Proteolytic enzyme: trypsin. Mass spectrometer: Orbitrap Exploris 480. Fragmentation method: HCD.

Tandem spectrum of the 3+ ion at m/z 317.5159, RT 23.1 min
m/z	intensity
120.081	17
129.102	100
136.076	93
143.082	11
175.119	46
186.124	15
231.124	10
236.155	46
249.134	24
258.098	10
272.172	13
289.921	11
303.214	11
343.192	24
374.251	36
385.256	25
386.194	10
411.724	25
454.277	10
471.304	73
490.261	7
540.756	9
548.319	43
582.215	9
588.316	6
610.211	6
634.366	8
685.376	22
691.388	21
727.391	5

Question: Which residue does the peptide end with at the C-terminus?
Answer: Proline (P)

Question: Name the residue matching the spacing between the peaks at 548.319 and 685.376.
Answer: The residue mass of histidine (H) is 137.059, which matches the gap of 137.057.

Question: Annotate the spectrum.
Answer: y2 +RP 272.172, y3 +L 385.256, y4 +Y 548.319, y5 +H 685.376, y5 2+ 343.192, y6 2+ +H 411.724, b2-NH3 249.134, b3-NH3 386.194, immonium Y 136.076

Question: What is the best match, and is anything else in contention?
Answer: KHHYLRP (0.99)

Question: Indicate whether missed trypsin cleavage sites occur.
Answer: The number of missed sites is 1: after K1.

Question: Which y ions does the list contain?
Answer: y2, y3, y4, y5 and y6.